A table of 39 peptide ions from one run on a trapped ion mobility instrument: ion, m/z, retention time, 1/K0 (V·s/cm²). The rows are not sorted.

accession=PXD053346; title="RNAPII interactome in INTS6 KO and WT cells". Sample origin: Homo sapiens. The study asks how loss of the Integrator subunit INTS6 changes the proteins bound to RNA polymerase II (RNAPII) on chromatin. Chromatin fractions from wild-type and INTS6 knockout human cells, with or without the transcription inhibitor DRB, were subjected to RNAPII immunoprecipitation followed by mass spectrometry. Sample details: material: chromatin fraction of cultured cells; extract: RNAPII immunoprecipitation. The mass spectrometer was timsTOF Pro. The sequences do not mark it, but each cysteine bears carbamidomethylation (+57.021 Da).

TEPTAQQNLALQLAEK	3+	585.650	26.3	0.857
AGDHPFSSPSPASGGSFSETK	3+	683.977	16.6	0.844
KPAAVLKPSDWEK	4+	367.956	15.3	0.719
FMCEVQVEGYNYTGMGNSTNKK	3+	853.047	24.3	1.023
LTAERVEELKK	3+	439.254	11.0	0.724
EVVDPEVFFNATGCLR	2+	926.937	39.6	1.092
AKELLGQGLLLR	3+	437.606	27.4	0.752
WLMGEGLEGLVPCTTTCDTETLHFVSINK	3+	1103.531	42.0	1.061
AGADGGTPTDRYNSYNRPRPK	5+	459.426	9.0	0.756
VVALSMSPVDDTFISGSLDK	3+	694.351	37.8	0.923
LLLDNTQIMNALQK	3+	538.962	35.7	0.823
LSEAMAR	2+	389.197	9.3	0.726
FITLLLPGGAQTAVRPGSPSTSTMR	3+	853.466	33.3	1.081
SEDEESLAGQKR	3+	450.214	7.8	0.760
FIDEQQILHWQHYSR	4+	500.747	27.6	0.802
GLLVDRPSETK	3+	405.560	13.6	0.731
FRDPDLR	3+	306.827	11.8	0.657
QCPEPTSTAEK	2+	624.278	6.8	0.870
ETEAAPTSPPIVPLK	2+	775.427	25.7	1.027
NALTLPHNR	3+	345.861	12.8	0.691
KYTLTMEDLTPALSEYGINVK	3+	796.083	37.4	0.931
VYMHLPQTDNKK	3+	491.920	13.2	0.763
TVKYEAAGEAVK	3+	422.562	10.3	0.748
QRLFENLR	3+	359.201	17.3	0.710
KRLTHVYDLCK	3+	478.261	10.0	0.765
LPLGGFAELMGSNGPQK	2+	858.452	37.1	1.065
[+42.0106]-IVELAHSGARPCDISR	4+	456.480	14.1	0.821
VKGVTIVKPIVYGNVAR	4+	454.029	20.7	0.791
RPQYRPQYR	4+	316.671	7.1	0.641
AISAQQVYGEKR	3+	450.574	12.4	0.737
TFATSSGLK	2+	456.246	13.3	0.768
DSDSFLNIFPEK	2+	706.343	38.2	0.941
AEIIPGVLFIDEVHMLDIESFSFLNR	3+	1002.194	42.9	1.205
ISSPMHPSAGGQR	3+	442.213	9.4	0.729
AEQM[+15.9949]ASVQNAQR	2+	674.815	6.4	0.898
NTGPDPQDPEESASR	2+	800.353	10.3	0.964
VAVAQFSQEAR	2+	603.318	17.3	0.854
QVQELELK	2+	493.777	17.4	0.830
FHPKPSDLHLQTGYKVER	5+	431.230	15.8	0.790